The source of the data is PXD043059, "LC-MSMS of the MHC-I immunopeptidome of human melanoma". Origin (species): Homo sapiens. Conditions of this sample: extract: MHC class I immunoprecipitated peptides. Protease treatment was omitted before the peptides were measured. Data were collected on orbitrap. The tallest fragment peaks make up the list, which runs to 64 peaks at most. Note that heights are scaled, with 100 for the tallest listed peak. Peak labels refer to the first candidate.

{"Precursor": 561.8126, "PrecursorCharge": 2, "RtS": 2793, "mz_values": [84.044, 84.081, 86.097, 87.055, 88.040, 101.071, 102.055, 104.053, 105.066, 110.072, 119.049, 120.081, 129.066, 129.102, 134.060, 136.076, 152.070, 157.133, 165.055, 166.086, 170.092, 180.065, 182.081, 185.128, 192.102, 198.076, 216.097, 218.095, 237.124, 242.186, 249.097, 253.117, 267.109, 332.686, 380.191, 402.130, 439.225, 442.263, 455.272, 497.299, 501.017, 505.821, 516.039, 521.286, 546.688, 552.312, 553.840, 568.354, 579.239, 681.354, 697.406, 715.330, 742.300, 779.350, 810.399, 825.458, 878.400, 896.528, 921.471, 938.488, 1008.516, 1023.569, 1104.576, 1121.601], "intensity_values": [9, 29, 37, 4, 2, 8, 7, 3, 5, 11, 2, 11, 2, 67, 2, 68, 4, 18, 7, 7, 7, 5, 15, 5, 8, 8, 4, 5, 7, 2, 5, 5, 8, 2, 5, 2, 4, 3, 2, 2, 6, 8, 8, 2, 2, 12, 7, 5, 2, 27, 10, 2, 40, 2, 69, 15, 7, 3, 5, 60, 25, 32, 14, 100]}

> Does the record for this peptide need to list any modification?
No reportable modification.

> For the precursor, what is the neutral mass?
Take the m/z, subtract 1.00728, multiply what remains by 2, and you get 1121.611 Da.

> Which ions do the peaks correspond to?
y1 182.081 | y3 439.225 | y4 552.312 | y5 681.354 | y6 810.399 | y7 938.488 | b2 185.128 | b4 442.263 | y7-17 921.471 | a2 157.133 | imm(E-18) 84.044 | imm(K-17) 84.081 | imm(L/I) 86.097 | imm(E) 102.055 | imm(Y) 136.076

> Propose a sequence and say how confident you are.
ALKEEITRY - 99%